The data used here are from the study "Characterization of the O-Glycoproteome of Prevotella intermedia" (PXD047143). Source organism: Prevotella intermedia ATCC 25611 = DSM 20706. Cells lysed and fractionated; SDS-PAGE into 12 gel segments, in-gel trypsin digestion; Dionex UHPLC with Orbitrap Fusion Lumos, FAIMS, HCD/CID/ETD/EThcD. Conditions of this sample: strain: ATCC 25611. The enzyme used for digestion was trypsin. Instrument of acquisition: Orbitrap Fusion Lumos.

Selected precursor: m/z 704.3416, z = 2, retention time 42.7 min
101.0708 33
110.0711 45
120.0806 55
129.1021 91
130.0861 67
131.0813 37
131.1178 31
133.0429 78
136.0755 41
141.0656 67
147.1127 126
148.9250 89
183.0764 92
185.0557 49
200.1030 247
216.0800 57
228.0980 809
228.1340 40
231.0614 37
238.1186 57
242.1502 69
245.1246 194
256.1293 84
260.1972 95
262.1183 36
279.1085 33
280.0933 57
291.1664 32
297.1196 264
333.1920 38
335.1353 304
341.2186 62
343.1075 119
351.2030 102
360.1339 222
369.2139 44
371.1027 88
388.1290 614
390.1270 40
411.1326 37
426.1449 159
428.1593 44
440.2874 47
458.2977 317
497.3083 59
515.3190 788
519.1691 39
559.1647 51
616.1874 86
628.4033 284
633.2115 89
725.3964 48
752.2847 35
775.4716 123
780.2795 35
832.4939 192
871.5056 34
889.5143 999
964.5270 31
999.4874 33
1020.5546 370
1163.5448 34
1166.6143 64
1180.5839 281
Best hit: [+26.0157]-SNC[+57.0215]MGGFIGPTIK (confidence 75%)
Peak assignments:
101.0708 33 n/a
110.0711 45 n/a
120.0806 55 imm F
129.1021 91 y1-H2O
130.0861 67 y1-NH3
131.0813 37 n/a
131.1178 31 n/a
133.0429 78 imm C(cam)
136.0755 41 n/a
141.0656 67 n/a
147.1127 126 y1
148.9250 89 n/a
183.0764 92 n/a
185.0557 49 n/a
200.1030 247 a2
216.0800 57 n/a
228.0980 809 b2
228.1340 40 n/a
231.0614 37 n/a
238.1186 57 GPT-H2O internal
242.1502 69 n/a
245.1246 194 n/a
256.1293 84 GPT internal
260.1972 95 y2
262.1183 36 GGF internal
279.1085 33 n/a
280.0933 57 n/a
291.1664 32 n/a
297.1196 264 n/a
333.1920 38 n/a
335.1353 304 n/a
341.2186 62 n/a
343.1075 119 n/a
351.2030 102 n/a
360.1339 222 a3
369.2139 44 IGPT internal
371.1027 88 b3-NH3
388.1290 614 b3
390.1270 40 n/a
411.1326 37 n/a
426.1449 159 n/a
428.1593 44 n/a
440.2874 47 y4-H2O
458.2977 317 y4
497.3083 59 y5-H2O
515.3190 788 y5
519.1691 39 b4
559.1647 51 b5-NH3
616.1874 86 b6-NH3
628.4033 284 y6
633.2115 89 b6
725.3964 48 n/a
752.2847 35 a7
775.4716 123 y7
780.2795 35 b7
832.4939 192 y8
871.5056 34 y9-H2O
889.5143 999 y9
964.5270 31 n/a
999.4874 33 n/a
1020.5546 370 y10
1163.5448 34 n/a
1166.6143 64 n/a
1180.5839 281 y11